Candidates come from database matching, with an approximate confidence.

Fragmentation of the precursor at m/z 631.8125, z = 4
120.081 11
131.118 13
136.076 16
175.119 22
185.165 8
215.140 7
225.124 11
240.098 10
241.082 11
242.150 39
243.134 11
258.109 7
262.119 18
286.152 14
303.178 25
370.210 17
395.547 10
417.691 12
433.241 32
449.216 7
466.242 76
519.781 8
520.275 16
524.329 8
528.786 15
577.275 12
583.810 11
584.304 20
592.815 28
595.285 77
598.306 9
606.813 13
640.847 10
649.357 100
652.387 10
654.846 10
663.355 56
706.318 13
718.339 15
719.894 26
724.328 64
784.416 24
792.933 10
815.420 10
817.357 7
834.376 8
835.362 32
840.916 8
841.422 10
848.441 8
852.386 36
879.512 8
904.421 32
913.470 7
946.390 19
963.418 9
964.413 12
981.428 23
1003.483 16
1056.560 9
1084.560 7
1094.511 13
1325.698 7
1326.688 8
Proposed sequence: LQQLFNH[+57.0215]TMFILEQEEYQR
Estimated confidence: 60%
Alternatives: LQQLFNHTM[+57.0215]FILEQEEYQR (confidence 10%)
Positional isomers that this scan does not fully resolve.
Measured neutral mass: 2523.221 Da
What each peak is (best match):
immonium F 120.081
immonium Y 136.076
y1 175.119
internal-LE-CO 215.140
b2-NH3 225.124
internal-EQ-H2O 240.098
b2 242.150
internal-LE 243.134
internal-EQ 258.109
internal-FN 262.119
y2-NH3 286.152
y2 303.178
b3 370.210
y6-H2O 2+ 417.691
y3-NH3 449.216
y3 466.242
b8 2+ 520.275
y4-H2O 577.275
y4 595.285
y5-H2O 706.318
y5 724.328
y6-H2O 834.376
y6-NH3 835.362
y6 852.386
y7-H2O 963.418
y7 981.428
y8 1094.511

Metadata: The sample material stems from Homo sapiens. Sample details: strain: PC-3; material: cells; extract: streptavidin pull-down of APEX-biotinylated proteins; silac mix: light empty-vector APEX control and heavy APEX-G3BP1. enzyme=trypsin. Fragmentation was carried out by HCD, with Orbitrap Fusion Lumos as the instrument.